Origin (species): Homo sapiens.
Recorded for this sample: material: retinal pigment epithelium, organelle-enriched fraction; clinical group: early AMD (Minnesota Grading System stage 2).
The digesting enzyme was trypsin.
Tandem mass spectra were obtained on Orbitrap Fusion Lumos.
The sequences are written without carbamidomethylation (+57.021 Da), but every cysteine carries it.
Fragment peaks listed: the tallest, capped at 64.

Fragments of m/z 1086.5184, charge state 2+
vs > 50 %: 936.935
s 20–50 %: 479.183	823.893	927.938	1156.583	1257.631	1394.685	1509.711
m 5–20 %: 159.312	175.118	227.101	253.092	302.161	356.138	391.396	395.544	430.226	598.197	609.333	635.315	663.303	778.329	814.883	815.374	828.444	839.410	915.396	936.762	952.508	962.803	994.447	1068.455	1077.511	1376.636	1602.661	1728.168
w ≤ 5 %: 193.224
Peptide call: IADPEHDHTGFLTEYVATR (very high)
Modifications: none | Calculated monoisotopic mass: 2171.0283 Da | Share of listed intensity explained: 80% | Backbone bonds with an ion: 11 of 18 | Protein: Mitogen-activated protein kinase 3 (MAPK3, P27361) | Residues: 190-208 | Species: Homo sapiens | Neutral mass: 2171.022 Da | Residues whose order the peaks leave open: I1-A2, P4-E5, G10-F11, T13-E14, Y15-T18
Assigned peaks:
mz,ion
175.12,y1
227.10,internal-PE
253.09,internal-HD
479.18,internal-DPEH
609.33,y5
663.30,b6
778.33,b7
814.88,y14-H2O^2
815.37,y14-NH3^2
823.89,y14^2
839.41,y7
915.40,b8
927.94,y16-H2O^2
936.94,y16^2
952.51,y8
994.45,y17^2
1077.51,precursor-H2O^2
1156.58,y10
1257.63,y11
1394.69,y12
1509.71,y13